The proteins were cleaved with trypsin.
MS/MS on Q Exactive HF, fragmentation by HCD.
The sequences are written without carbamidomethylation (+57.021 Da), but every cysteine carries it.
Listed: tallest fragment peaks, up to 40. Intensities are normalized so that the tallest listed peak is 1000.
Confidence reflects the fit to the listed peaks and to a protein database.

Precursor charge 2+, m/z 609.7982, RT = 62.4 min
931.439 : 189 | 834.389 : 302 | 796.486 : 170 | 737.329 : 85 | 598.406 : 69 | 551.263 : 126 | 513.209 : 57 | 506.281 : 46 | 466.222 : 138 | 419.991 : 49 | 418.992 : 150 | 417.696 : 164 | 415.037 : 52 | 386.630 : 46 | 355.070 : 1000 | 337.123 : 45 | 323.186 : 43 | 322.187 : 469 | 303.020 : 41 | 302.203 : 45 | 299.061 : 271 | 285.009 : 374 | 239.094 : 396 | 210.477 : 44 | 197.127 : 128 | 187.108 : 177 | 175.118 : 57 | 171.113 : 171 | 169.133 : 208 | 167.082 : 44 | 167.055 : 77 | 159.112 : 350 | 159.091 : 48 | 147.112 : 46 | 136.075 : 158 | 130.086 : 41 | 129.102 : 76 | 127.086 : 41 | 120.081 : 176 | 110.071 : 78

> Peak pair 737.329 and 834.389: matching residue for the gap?
The gap is 97.060, which matches proline (P), residue mass 97.053.

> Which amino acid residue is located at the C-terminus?
R = arginine.

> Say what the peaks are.
175.12 (y1) | 322.19 (y2) | 551.26 (y5) | 737.33 (y6) | 834.39 (y7) | 417.70 (y7++) | 931.44 (y8) | 466.22 (y8++) | 187.11 (b2) | 159.11 (a2) | 513.21 (internal PWGGD) | 120.08 (imm(F)) | 159.09 (imm(W))

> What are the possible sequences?
SVTPPWGGDFR
Certainty: 0.99

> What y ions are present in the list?
y1, y2, y5, y6, y7 and y8.

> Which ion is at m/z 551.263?
What appears at m/z 551.263 is y5, namely the last 5 residues (GGDFR), charge 1+.